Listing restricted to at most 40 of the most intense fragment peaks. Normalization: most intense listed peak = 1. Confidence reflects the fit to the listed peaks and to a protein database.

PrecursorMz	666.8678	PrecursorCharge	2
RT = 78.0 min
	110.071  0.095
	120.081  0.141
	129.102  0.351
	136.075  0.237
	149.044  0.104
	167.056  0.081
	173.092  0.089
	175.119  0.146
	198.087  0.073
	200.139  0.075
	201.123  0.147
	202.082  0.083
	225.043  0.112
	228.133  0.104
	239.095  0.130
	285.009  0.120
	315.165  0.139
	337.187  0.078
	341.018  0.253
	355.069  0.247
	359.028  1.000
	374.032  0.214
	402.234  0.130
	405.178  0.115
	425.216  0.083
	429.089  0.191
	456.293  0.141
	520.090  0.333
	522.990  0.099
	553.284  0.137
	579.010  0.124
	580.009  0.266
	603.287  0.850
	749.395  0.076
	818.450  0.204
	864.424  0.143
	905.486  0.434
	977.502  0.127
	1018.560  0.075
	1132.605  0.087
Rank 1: ISNLSSQFPALR (0.99)
Modifications: none
Elemental formula: C59H97N17O18
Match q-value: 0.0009
Precursor neutral mass: 1331.721 Da
Order not shown by the fragments: I1-S2, S6-F8, P9-L11
Assignments: {"immonium F": 120.081, "y1": 175.119, "b2": 201.123, "b3": 315.165, "y4": 456.293, "y7": 818.450, "y8": 905.486, "y9": 1018.560, "y10": 1132.605}

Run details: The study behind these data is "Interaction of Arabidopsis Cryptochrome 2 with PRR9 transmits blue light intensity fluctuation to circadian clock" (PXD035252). The sample was prepared from Arabidopsis thaliana. Two-week-old PRR9:PRR9-GFP seedlings, 5 h blue light; GFP-Trap immunoprecipitation, on-bead trypsin digestion; 20 cm EASY-Spray C18 nanoLC, 75 min gradient; Orbitrap Fusion Lumos DDA with HCD; Proteome Discoverer 2.4 with phosphorylation as variable modification. The protease here was trypsin. These are HCD spectra acquired on Orbitrap Fusion Lumos.